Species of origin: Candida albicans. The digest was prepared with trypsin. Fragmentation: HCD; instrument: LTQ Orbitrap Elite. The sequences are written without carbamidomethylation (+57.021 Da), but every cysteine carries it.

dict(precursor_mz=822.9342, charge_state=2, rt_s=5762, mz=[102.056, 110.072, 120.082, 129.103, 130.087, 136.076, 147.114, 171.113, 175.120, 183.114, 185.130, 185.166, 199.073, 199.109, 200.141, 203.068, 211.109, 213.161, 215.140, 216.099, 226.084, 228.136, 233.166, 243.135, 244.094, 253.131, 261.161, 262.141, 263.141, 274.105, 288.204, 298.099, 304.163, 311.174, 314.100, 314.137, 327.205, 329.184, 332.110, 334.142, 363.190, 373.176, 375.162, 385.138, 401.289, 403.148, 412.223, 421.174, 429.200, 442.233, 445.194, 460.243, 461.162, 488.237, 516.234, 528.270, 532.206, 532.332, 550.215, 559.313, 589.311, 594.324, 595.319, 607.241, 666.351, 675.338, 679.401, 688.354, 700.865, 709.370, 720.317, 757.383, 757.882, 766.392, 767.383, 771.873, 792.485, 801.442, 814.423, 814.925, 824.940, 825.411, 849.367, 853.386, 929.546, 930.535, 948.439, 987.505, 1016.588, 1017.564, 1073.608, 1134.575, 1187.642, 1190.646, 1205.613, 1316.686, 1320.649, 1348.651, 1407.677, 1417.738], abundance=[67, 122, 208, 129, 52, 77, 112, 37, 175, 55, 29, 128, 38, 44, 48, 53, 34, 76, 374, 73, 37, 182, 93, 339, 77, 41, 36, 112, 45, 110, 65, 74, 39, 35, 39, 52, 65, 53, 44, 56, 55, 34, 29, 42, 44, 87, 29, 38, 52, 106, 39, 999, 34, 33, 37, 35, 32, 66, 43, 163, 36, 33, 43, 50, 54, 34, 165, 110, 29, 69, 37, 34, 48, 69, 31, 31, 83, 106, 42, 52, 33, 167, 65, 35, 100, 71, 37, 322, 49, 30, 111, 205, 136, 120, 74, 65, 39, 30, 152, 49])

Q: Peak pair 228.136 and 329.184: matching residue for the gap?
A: A gap of 101.048 fits threonine (T), residue mass 101.048.

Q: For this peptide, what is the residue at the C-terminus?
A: R, that is, arginine.

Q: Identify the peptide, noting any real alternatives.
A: INTENGSHIFMILR
Certainty: high
Close rivals: -

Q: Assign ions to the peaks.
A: {"imm E": 102.056, "imm H": 110.072, "imm F": 120.082, "y1": 175.120, "a2": 200.141, "b2-NH3": 211.109, "b2": 228.136, "y2": 288.204, "b3-H2O": 311.174, "b3": 329.184, "y3": 401.289, "y4": 532.332, "y10++": 594.324, "y5": 679.401, "y12++": 709.370, "y13-H2O++": 757.383, "y13-NH3++": 757.882, "y13++": 766.392, "y6": 792.485, "p-NH3++": 814.423, "p-NH3++ M+1": 814.925, "b8": 853.386, "y7": 929.546, "y9": 1073.608, "y10": 1187.642, "y11": 1316.686, "y12": 1417.738}

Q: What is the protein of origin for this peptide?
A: Hsp90 cochaperone (SBA1, A0A1D8PQ94), residues 81 to 94.

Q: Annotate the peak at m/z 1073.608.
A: Peak at m/z 1073.608, assigned y9: the last 9 residues (GSHIFMILR), charge 1+.